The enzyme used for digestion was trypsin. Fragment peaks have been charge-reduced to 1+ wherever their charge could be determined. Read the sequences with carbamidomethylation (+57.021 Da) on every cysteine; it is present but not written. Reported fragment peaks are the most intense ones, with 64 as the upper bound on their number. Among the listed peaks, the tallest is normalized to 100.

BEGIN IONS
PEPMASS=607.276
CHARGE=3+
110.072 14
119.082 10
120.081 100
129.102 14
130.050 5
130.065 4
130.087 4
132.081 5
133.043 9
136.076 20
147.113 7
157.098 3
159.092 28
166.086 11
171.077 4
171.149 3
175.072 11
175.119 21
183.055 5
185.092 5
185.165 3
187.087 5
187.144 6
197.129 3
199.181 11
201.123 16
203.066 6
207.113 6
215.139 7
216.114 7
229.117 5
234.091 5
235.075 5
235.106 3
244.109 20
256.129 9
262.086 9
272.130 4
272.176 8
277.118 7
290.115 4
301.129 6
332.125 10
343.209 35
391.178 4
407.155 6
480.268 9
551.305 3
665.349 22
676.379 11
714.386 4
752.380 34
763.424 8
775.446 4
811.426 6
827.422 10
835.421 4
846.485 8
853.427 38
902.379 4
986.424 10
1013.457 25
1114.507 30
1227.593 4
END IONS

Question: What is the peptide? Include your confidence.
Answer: DSFGWLTCTSGGAHPAR
Reliability: confident

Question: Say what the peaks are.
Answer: 175.119 is y_1; 343.209 is y_3; 480.268 is y_4; 551.305 is y_5; 665.349 is y_7; 752.380 is y_8; 853.427 is y_9; 1013.457 is y_10; 1114.507 is y_11; 1227.593 is y_12; 203.066 is b_2; 407.155 is b_4; 835.421 is y_9-H2O; 332.125 is b_3-H2O; 175.072 is a_2; 187.144 is internal LT-CO; 197.129 is internal LT-H2O; 207.113 is internal SF-CO; 215.139 is internal LT; 216.114 is internal GW-CO; 234.091 is internal TC-CO; 235.106 is internal SF; 244.109 is internal GW; 262.086 is internal TC; 391.178 is internal FGW; 110.072 is immonium H; 120.081 is immonium F; 133.043 is immonium C(cam); 159.092 is immonium W

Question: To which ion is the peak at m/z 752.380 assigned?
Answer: Identity of m/z 752.380: y_8 - the last 8 residues (SGGAHPAR), charge 1+.

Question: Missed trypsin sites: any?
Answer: Zero missed sites.

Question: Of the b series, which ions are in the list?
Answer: b2 and b4.